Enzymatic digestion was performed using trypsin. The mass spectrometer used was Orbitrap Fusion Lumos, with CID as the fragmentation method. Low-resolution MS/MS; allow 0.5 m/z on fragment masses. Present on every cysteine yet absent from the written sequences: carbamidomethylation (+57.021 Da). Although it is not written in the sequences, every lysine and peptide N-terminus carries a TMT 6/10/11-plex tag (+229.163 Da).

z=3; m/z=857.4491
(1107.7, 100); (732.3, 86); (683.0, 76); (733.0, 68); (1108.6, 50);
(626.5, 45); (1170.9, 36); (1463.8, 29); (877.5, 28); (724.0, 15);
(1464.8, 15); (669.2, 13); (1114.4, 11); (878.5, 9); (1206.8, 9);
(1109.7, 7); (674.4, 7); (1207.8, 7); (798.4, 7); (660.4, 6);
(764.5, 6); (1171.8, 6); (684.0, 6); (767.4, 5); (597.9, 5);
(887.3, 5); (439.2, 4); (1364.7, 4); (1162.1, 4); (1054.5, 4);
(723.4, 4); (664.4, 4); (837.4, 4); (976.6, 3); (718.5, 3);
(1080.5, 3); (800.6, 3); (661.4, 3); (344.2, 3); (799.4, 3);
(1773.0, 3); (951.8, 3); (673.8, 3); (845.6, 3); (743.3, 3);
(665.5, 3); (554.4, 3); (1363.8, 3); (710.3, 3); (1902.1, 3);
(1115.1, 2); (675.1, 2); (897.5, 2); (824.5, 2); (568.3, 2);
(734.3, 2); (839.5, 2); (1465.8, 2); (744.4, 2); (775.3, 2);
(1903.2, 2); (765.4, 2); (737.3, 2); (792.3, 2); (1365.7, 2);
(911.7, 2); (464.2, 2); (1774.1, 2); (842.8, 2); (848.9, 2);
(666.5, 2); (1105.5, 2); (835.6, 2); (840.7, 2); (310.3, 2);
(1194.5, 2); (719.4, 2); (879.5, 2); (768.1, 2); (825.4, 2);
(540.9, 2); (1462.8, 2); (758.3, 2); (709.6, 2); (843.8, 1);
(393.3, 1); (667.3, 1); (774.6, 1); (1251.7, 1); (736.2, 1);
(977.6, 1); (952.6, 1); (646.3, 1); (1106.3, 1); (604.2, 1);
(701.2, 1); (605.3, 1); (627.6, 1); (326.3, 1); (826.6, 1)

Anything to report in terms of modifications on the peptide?
None.

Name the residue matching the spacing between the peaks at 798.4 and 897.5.
The residue mass of valine (V) is 99.1, which matches the gap of 99.1.

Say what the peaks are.
344.2 [y3]; 626.5 [b9(2+)]; 664.4 [b4]; 669.2 [y6]; 683.0 [b10(2+)]; 723.4 [b11-H2O(2+)]; 732.3 [b11(2+)]; 798.4 [y7]; 799.4 [y7 isotope]; 824.5 [b5]; 825.4 [b5 isotope]; 887.3 [b14(2+)]; 897.5 [y8]; 1080.5 [b7]; 1107.7 [y10]; 1108.6 [y10 isotope]; 1114.4 [b18(2+)]; 1170.9 [b19(2+)]; 1206.8 [y11]; 1207.8 [y11 isotope]; 1364.7 [b10]; 1365.7 [b10 isotope]; 1463.8 [b11]; 1464.8 [b11 isotope]; 1773.0 [b14]; 1774.1 [b14 isotope]; 1902.1 [b15]; 1903.2 [b15 isotope]

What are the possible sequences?
YASICQQNGLVPIVEPEVLPD
Certainty: confident
Also possible: n/a

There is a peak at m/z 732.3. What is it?
The signal at m/z 732.3 is annotated b11(2+): the first 11 residues (YASICQQNGLV), charge 2+.

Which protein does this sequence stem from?
Fructose-bisphosphate aldolase B (Aldob, P00884), residues 174 to 194.

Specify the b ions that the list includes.
b4, b5, b7, b9, b10, b11, b14, b15, b18 and b19.

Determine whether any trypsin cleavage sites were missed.
Zero missed sites.